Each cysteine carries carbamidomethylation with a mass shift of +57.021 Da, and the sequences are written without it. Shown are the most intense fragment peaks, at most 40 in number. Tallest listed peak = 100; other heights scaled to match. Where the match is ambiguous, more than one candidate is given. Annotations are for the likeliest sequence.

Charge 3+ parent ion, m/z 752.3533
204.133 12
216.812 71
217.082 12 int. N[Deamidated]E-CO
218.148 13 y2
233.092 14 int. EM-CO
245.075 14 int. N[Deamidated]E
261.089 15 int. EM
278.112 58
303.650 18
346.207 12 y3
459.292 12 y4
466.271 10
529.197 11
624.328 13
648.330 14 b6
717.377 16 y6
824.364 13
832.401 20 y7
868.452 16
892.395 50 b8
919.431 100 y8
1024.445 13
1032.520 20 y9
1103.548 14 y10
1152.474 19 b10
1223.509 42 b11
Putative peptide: KVEGYAN[Deamidated]EMEALSDEELQAK
Confidence: strong
Modifications: deamidation on N7; Formula: C95H151N23O38S; Monoisotopic mass: 2254.0311 Da; Precursor error: +3.1 ppm; Explained intensity: 62%; Backbone bonds with an ion: 10 of 19; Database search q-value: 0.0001; Protein match: Protein translocase subunit SecA (secA, Q8DSF0); Order not fixed by the main ion series: K1-A6, N7-E8, M9-E10, A19-K20

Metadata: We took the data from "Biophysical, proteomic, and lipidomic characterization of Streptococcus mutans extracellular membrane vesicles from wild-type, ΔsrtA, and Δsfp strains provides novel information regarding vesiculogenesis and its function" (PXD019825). The sample material stems from Streptococcus mutans serotype C. Sample details: material: cytoplasmic membrane; medium: Terleckyj defined medium; genotype: srtA deletion. The sample was digested using trypsin. The spectra were recorded on Q Exactive HF.